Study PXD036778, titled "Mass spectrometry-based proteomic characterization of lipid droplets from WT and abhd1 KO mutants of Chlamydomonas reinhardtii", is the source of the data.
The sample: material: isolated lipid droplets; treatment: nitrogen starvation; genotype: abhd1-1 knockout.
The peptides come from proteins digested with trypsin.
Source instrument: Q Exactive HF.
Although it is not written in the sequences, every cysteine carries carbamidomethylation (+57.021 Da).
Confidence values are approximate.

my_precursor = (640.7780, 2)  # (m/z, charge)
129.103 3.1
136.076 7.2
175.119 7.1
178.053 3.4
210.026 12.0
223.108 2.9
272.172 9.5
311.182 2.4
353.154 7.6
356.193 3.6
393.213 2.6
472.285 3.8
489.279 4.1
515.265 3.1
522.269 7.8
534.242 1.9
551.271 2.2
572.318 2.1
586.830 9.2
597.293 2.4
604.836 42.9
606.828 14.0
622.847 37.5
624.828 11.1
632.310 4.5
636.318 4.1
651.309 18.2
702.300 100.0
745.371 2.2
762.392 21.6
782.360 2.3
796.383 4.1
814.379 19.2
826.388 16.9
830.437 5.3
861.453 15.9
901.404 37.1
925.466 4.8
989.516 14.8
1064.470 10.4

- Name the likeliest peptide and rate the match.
  ESYSYEFAER (0.99)

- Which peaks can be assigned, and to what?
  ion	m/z
y1	175.119
y4	522.269
y5	651.309
y6	814.379
y7	901.404
y8	1064.470
immonium Y	136.076